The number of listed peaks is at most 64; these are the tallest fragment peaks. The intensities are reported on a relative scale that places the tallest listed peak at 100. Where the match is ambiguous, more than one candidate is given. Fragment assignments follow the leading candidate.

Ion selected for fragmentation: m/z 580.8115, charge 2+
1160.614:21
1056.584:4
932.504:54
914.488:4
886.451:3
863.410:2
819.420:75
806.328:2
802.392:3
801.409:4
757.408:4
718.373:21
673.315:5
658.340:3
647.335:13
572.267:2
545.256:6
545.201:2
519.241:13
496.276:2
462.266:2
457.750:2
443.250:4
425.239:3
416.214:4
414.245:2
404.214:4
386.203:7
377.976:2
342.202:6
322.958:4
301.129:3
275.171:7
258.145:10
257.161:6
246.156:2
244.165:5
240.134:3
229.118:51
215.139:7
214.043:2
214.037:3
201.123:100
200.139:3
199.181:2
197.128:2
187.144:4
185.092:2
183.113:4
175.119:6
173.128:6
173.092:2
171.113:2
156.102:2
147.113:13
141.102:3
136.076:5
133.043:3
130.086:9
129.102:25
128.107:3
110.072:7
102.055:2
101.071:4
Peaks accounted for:
mz,ion
101.071,Q immonium
102.055,E immonium
129.102,y1-H2O
130.086,y1-NH3
147.113,y1
173.092,internal TA
187.144,internal IT-CO
197.128,internal IT-H2O
200.139,internal AK
201.123,a2
215.139,internal IT
229.118,b2
257.161,y2-H2O
258.145,y2-NH3
275.171,y2
342.202,b3
386.203,y3-H2O
404.214,y3
416.214,internal TAKD
425.239,b4-H2O
443.250,b4
457.750,y8-H2O^2+
496.276,b5-H2O
519.241,y4
647.335,y5
718.373,y6
757.408,b7
801.409,y7-H2O
802.392,y7-NH3
819.420,y7
886.451,b8
914.488,y8-H2O
932.504,y8
1160.614,precursor
Best match: DIITAKDEQK
Probability correct: 0.99
Modifications: none
Monoisotopic mass: 1159.6085 Da
Cleavages seen: 8 of 9
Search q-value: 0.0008
Protein: Small ribosomal subunit protein uS4c (rps4, Q3C1H5)
Protein positions: 134-143

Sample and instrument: The sample material stems from Nicotiana benthamiana. Conditions of this sample: material: leaf; extract: streptavidin-enriched biotinylated proteins; treatment: biotin labelling; method: Q Exactive HF, top7; pooled peak list. The proteins underwent trypsin digestion. The software merged each recognised isotope cluster into one peak at charge 1.